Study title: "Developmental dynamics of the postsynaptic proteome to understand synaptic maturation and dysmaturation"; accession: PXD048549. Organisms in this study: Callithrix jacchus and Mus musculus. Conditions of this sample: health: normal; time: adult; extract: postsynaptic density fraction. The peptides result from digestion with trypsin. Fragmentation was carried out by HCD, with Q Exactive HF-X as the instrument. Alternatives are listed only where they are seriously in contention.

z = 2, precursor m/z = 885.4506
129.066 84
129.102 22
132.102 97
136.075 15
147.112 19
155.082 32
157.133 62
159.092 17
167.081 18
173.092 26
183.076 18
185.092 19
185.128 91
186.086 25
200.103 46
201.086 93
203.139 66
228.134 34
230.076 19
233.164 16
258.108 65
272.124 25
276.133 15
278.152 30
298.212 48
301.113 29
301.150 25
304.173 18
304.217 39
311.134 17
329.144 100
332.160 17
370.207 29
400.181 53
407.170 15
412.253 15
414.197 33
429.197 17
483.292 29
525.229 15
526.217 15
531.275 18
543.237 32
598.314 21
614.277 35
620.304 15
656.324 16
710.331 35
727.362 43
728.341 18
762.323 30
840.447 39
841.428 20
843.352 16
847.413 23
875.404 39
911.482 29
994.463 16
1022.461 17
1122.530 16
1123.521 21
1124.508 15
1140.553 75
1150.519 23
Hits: {"ALINADELANDVAGAEAL": 0.99}
Modified residues: none
Elemental formula: C75H124N20O29
Precursor error: +1.3 ppm
Bonds covered: 12 of 17
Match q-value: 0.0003
Order taken from the database: A1-L2, N10-D11, A13-E16
Annotated peaks:
132.102	y1
157.133	a2
185.128	b2
200.103	int. AGA
203.139	y2
228.134	int. VAG
258.108	int. GAE
272.124	int. AEA
298.212	b3
301.113	int. NAD
329.144	int. NDV
400.181	int. ANDV
412.253	b4
414.197	int. INAD
429.197	int. ADEL
483.292	b5
531.275	y6
598.314	b6
710.331	b7-NH3
727.362	b7
840.447	b8
911.482	b9
1122.530	b11-H2O
1123.521	b11-NH3
1140.553	b11